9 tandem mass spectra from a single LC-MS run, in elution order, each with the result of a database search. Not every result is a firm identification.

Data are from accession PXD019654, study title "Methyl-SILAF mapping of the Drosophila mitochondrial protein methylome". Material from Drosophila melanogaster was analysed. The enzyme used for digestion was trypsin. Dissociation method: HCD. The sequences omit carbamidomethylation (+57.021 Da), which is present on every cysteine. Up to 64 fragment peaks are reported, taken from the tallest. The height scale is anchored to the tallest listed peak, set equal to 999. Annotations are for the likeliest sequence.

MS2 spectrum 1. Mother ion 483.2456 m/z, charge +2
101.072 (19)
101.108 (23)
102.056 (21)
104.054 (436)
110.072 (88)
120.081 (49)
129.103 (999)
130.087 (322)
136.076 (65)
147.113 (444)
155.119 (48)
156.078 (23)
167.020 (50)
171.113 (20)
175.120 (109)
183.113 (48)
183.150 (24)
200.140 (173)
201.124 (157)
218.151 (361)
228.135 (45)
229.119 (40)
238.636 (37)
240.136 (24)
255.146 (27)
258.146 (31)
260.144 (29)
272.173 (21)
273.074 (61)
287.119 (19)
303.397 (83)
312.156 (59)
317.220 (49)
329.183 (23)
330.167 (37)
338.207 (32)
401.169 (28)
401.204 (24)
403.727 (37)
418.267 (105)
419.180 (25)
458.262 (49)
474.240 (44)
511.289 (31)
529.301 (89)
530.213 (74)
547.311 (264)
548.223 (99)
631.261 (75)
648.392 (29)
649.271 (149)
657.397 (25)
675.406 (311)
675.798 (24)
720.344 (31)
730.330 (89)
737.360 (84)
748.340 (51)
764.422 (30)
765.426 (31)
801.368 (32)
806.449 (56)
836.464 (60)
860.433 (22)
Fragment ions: none made
Ranking: unknown

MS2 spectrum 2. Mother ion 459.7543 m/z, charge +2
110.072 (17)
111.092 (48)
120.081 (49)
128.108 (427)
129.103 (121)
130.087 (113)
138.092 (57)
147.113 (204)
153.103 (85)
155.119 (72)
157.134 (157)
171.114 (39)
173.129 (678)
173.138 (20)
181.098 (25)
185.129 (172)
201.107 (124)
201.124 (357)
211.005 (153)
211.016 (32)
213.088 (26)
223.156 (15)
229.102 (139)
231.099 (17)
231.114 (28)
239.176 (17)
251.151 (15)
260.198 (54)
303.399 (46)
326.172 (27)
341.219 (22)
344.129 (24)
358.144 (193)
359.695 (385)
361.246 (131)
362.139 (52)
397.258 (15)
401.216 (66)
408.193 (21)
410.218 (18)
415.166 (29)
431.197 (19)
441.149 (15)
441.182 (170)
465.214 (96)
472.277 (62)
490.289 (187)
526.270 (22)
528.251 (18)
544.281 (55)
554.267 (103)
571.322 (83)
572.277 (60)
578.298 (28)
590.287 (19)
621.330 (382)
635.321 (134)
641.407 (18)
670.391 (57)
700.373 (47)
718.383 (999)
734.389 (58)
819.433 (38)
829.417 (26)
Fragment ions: 147.113 is y(1)+, 361.246 is y(3)+, 490.289 is y(4)+, 718.383 is y(6)+, 359.695 is y(6)++, 201.124 is b(2)+, 129.103 is y(1)-H2O+, 130.087 is y(1)-NH3+, 472.277 is y(4)-H2O+, 700.373 is y(6)-H2O+, 173.129 is a(2)+, 201.107 is internal MP-CO, 229.102 is internal MP, 358.144 is internal MPE
Ranking:
1) TVMPEITK	35%
2) TVPMEITK	10%
The peaks leave doubt about the order of one residue pair.

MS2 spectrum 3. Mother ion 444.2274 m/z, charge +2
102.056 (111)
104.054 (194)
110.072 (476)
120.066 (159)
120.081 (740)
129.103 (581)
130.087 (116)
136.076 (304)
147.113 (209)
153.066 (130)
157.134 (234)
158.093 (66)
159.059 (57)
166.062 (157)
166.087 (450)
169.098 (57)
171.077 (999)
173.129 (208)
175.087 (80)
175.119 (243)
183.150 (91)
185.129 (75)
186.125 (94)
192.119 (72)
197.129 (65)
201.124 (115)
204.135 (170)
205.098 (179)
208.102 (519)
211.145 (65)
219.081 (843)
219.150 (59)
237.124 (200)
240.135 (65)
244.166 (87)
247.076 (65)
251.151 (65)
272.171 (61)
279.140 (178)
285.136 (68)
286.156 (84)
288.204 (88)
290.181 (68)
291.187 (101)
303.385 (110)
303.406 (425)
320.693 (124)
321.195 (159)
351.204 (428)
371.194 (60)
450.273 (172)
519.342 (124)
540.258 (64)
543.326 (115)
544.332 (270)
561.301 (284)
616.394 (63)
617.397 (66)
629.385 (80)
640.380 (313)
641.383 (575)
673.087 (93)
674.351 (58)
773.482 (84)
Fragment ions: none made
Ranking: no confident match

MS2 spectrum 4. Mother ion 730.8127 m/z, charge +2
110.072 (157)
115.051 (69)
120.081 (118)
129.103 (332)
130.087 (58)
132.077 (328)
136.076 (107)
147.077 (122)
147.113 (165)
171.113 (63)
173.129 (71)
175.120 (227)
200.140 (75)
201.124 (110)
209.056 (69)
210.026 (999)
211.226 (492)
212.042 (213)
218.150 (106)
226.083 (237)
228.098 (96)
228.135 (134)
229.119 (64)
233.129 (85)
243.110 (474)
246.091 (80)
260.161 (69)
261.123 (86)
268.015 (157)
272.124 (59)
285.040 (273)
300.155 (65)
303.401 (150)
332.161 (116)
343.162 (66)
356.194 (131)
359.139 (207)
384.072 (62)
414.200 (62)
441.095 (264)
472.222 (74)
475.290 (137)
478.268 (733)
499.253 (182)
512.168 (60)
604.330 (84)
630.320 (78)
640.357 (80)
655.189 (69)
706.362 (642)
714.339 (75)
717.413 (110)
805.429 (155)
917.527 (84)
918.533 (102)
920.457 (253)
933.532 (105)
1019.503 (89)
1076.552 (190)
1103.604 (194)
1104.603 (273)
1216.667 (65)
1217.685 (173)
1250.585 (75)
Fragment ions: none made
Ranking: no reliable match
Part of the spectrum fits: NQLGETVIETNLK/2 at m/z 729.90, with 147.113 is y(1)+, 243.110 is b(2)+, 356.194 is b(3)+, 475.290 is y(4)+, 604.330 is y(5)+, 717.413 is y(6)+, 917.527 is y(8)+

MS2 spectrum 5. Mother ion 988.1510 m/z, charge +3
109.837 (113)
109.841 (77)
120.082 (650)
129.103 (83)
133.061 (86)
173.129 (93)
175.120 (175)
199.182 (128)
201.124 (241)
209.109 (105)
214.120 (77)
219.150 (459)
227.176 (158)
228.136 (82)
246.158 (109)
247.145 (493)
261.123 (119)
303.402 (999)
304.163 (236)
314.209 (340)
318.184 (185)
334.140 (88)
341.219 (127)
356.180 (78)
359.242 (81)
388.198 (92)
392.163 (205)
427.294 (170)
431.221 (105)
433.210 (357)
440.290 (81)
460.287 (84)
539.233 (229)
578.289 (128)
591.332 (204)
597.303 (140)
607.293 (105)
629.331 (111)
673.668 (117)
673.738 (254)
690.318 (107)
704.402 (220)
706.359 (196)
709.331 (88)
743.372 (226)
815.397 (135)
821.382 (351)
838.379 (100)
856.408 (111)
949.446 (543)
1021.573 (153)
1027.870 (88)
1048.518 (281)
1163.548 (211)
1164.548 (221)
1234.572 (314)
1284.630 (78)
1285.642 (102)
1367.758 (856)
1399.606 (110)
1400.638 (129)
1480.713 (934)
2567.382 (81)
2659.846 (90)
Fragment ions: none made
Ranking: no peptide assigned

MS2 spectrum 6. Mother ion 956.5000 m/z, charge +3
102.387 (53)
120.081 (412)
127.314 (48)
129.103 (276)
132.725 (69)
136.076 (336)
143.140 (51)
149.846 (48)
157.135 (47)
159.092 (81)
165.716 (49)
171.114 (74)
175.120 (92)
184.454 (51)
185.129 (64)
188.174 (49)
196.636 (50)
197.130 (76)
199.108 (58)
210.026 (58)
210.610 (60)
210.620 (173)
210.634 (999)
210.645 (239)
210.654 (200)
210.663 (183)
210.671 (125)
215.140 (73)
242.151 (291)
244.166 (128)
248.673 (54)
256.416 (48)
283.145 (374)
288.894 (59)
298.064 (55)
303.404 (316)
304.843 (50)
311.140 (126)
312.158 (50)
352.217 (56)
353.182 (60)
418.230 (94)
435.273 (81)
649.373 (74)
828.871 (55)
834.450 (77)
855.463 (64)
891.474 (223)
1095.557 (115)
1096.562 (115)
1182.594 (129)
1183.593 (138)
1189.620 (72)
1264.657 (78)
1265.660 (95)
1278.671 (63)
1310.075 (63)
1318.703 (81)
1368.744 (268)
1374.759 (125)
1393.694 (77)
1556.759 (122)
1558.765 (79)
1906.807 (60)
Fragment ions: none made
Ranking: unidentified

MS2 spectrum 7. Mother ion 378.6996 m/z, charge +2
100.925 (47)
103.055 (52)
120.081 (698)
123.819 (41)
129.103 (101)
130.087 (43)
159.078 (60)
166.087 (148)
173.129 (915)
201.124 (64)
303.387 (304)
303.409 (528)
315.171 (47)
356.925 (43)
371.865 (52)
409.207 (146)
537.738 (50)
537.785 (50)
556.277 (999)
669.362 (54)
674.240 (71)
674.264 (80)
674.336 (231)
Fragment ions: none made
Ranking: unidentified

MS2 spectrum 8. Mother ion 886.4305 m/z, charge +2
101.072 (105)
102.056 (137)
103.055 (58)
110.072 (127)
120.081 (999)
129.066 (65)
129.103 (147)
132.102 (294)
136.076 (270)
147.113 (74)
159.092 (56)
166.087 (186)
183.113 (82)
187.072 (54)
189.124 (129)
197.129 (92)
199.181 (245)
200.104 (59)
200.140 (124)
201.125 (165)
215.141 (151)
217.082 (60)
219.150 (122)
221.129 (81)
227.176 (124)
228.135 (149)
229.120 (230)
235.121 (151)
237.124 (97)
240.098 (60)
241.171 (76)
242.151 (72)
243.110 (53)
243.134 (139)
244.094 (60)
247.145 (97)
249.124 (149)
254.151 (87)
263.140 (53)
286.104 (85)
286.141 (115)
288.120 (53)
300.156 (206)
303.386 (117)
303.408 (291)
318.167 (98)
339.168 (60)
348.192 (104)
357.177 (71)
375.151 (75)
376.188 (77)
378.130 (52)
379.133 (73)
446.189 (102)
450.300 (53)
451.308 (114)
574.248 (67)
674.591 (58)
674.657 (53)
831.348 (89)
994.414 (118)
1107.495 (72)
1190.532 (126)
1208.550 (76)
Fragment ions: none made
Ranking: unidentified

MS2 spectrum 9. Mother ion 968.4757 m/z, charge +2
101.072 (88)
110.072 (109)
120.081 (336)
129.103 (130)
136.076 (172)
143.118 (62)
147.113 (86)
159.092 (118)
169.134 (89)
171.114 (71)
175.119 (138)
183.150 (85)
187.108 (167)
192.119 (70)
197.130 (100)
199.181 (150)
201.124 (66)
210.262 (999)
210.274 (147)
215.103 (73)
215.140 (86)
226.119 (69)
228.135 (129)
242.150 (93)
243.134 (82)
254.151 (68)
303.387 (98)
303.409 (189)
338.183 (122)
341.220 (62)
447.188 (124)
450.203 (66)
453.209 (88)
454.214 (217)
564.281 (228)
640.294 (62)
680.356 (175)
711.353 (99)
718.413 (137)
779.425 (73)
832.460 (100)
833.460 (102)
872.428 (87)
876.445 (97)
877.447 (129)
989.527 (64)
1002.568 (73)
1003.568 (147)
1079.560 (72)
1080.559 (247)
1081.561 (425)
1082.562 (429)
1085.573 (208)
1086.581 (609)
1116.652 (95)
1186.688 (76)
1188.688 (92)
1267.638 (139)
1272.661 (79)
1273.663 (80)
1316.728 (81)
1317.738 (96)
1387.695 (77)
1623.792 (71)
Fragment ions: none made
Ranking: not identified